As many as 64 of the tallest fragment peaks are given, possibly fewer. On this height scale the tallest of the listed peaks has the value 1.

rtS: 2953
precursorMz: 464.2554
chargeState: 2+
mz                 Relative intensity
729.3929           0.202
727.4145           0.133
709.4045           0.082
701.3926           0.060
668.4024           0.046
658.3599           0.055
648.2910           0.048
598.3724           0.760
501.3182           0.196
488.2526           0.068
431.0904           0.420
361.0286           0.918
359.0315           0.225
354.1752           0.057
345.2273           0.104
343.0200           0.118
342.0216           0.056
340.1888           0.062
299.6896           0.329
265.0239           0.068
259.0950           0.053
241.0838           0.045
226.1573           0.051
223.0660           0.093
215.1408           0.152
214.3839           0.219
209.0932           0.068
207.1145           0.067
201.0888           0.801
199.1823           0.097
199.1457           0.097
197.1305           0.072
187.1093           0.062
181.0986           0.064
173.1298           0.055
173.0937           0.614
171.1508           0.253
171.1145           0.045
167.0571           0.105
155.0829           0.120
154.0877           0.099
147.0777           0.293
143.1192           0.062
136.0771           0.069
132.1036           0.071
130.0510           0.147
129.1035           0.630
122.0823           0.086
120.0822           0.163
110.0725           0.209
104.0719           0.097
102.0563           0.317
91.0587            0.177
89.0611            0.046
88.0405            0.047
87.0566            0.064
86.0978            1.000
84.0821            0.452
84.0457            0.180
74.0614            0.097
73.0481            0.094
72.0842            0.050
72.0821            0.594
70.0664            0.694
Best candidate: AEEPGVRGL (confidence 0.99)
PTMs: none
Molecular formula: C39H66N12O14
Error: +15.2 ppm
Intensity explained: 48%
Bonds covered: 5 of 8
Protein's organism: Homo sapiens
Ion assignments: y1 = 132.1036; y3 = 345.2273; y5 = 501.3182; y6 = 598.3724; y6++ = 299.6896; y7 = 727.4145; b2 = 201.0888; y2-H2O = 171.1145; y7-H2O = 709.4045; a2 = 173.0937; int(PG) = 155.0829; int(EE-H2O) = 241.0838; int(EE) = 259.0950; Imm-P = 70.0664; Imm-V = 72.0821; Imm-E-H2O = 84.0457; Imm-L/I = 86.0978; Imm-E = 102.0563

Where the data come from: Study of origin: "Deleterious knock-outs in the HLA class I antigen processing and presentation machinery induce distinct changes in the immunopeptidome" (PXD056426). This sample is of Homo sapiens origin. The samples were not digested with a protease. Precursors were fragmented using HCD; instrument: Q Exactive HF.